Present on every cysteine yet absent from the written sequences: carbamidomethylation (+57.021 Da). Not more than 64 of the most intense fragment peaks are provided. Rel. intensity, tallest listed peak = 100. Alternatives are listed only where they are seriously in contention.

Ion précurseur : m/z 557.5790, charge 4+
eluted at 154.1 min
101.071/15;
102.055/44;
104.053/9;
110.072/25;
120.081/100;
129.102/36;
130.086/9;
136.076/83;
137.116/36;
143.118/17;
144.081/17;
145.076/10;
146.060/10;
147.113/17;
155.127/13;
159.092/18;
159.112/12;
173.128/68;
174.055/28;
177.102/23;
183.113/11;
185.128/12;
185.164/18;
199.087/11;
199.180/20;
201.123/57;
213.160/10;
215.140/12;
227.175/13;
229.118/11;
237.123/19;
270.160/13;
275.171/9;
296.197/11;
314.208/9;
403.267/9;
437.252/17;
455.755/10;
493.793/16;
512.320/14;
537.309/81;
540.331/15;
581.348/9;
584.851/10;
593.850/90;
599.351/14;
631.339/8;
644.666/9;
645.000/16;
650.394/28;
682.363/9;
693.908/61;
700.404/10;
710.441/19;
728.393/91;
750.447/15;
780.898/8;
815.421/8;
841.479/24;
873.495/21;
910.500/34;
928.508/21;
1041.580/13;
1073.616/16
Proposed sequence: LRELSELSLLSLYGIHKQK [near certain, 99%]
Mods: none; Chemical formula: C101H171N27O29; Calculated monoisotopic mass: 2226.2736 Da; Precursor error: +6.0 ppm; Cleavages seen: 13 of 18; From protein: Prostatic acid phosphatase (ACP3, P15309); Residues: 235-253; Taxon: Homo sapiens; Measured neutral mass: 2226.287 Da
Annotated peaks:
* 147.113 = y1
* 275.171 = y2
* 403.267 = y3
* 540.331 = y4
* 873.495 = y7
* 437.252 = y7^2+
* 493.793 = y8^2+
* 1073.616 = y9
* 537.309 = y9^2+
* 593.850 = y10^2+
* 650.394 = y11^2+
* 693.908 = y12^2+
* 750.447 = y13^2+
* 512.320 = b4
* 599.351 = b5
* 728.393 = b6
* 841.479 = b7
* 928.508 = b8
* 129.102 = y1-H2O
* 130.086 = y1-NH3
* 584.851 = y10-H2O^2+
* 581.348 = b5-H2O
* 910.500 = b8-H2O
* 455.755 = b8-H2O^2+
* 700.404 = a6
* 173.128 = internal LS-CO
* 183.113 = internal LS-H2O
* 199.180 = internal LL-CO
* 201.123 = internal LS
* 227.175 = internal LL
* 296.197 = internal LSL-H2O
* 314.208 = internal LSL
* 101.071 = imm(Q)
* 102.055 = imm(E)
* 110.072 = imm(H)
* 136.076 = imm(Y)

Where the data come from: Sampled organism(s): Homo sapiens. Recorded for this sample: material: prostate tissue (FFPE radical prostatectomy); extract: whole cell protein extract, SAX fractionated; method: Super-SILAC spike-in reference, Q Exactive. Proteins were proteolysed with trypsin. MS/MS fragmentation: HCD.